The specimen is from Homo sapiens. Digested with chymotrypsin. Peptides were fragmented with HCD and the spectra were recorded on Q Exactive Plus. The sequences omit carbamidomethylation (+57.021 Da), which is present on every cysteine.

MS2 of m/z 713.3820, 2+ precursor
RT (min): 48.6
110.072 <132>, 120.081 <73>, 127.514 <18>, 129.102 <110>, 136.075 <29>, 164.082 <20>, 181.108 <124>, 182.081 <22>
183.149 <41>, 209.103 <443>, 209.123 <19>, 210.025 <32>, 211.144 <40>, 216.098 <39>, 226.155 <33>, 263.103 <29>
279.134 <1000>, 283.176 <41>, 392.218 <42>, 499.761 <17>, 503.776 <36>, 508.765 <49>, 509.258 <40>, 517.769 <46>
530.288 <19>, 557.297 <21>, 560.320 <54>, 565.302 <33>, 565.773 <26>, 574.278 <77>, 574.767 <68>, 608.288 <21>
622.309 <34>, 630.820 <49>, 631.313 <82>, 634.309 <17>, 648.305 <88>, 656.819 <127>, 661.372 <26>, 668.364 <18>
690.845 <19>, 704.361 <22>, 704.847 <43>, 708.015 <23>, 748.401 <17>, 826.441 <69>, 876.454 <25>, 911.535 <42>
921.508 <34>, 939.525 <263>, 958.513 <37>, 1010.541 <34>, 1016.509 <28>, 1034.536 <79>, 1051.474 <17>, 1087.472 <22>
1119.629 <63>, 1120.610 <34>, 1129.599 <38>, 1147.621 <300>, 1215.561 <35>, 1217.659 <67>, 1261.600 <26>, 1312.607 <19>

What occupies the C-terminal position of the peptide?
That is tyrosine (Y).

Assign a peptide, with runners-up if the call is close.
HAPGKGLSQSALPY, probable, 90%

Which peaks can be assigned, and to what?
y1 = 182.08; y2 = 279.13; y3 = 392.22; y11 = 1120.61; y12 = 1217.66; b2 = 209.10; b7 = 661.37; b8 = 748.40; b9 = 876.45; b11 = 1034.54; b11++ = 517.77; b12 = 1147.62; b6-H2O = 530.29; b11-H2O = 1016.51; b11-H2O++ = 508.77; b11-NH3++ = 509.26; b12-H2O = 1129.60; b12-H2O++ = 565.30; a2 = 181.11; a12 = 1119.63; p-H2O++ = 704.36; int(LP-CO) = 183.15; int(LP) = 211.14; int(SQ) = 216.10; int(PGK) = 283.18; imm H = 110.07; imm Y = 136.08

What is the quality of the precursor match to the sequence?
theoretical_mz=713.3779; error=+5.8 ppm.

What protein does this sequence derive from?
Small ribosomal subunit protein uS15 (RPS13, P62277), residues 5 to 18.

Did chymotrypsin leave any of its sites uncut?
It contains 1, located after L7.